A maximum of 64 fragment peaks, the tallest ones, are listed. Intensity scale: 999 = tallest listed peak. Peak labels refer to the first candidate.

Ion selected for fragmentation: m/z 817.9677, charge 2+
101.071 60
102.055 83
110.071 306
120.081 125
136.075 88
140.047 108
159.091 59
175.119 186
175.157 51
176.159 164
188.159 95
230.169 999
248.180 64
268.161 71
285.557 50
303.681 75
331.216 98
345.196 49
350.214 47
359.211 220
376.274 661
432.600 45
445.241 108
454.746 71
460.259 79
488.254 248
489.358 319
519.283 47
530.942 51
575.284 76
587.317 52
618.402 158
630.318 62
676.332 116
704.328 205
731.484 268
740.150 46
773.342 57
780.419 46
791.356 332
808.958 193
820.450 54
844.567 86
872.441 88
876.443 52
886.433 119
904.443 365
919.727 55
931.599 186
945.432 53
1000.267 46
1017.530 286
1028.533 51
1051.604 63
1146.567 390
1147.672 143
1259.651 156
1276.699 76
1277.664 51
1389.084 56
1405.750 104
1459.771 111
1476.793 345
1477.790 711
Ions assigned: 376.274 (y1 +K(+229.16)), 489.358 (y2 +L), 618.402 (y3 +Q(+0.98)), 731.484 (y4 +L), 844.567 (y5 +I), 931.599 (y6 +S), 1147.672 (y8 +SE), 359.211 (b1 +(+229.16)-E), 488.254 (b2 +E), 575.284 (b3 +S), 704.328 (b4 +E), 791.356 (b5 +S), 904.443 (b6 +I), 1017.530 (b7 +L), 1146.567 (b8 +Q(+0.98)), 1259.651 (b9 +L), 773.342 (b5-18), 886.433 (b6-18), 331.216 (a1), 460.259 (a2), 676.332 (a4), 876.443 (a6), 808.958 (p-18^2), 102.055 (imm. E), 230.169 (whole tag)
Likeliest peptide: (+229.16)-EESESILQ(+0.98)LK(+229.16)
Assignment confidence: secure
Close rivals: -
PTMs: a TMT 6/10/11-plex tag on the N-terminus, deamidation on Q8 and a TMT 6/10/11-plex tag on K10; Formula: C66[13C]8H125N13[15N]2O25; Mass error: +1.7 ppm; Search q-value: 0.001

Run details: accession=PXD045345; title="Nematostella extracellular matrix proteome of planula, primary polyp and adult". The sample originates from Nematostella vectensis. Sample details: material: decellularized mesoglea (extracellular matrix). The protein sample was treated with trypsin for digestion. The instrument used was Q Exactive.